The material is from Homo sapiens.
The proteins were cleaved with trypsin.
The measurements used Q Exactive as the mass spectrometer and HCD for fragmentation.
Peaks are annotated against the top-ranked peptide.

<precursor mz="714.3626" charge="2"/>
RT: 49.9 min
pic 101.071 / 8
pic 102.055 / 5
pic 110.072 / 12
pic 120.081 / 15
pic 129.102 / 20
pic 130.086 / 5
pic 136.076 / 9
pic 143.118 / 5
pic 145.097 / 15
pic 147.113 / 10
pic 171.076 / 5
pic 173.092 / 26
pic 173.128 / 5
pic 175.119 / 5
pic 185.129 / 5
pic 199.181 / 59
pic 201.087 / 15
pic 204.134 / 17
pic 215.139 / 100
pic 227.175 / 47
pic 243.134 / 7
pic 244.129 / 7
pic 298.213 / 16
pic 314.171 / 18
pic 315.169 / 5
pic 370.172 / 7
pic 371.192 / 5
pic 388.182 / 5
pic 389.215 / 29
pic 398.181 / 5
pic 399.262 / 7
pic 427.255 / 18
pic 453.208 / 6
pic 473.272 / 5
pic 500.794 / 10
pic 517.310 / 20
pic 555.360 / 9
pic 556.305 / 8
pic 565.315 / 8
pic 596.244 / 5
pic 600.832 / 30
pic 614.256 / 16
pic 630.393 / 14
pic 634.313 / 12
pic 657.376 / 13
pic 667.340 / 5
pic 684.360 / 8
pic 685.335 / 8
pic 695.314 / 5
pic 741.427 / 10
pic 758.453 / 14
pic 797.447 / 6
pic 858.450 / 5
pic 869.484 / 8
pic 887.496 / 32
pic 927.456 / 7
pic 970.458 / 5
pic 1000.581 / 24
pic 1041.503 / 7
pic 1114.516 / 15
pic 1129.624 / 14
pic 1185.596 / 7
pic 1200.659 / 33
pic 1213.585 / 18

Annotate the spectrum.
y2: 215.139
y6: 667.340
y8: 927.456
b2: 173.092
b3: 244.129
b5: 388.182
b11: 1114.516
b12: 1213.585
b5-H2O: 370.172
a2: 145.097
a12: 1185.596
internal PYH: 398.181
internal HSEV: 453.208
internal PYHSE: 614.256
immonium E: 102.055
immonium H: 110.072
immonium Y: 136.076

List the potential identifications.
TAASGIPYHSEVPV 99%

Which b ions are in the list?
b2, b3, b5, b11 and b12.

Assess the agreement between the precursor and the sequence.
The deviation from the calculated m/z of 714.3619 is +1.0 ppm.

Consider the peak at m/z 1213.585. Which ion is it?
The m/z 1213.585 peak is b12, meaning the first 12 residues (TAASGIPYHSEV), charge 1+.

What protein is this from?
Spectrin beta chain, non-erythrocytic 1 (SPTBN1, Q01082), residues 2242 to 2255.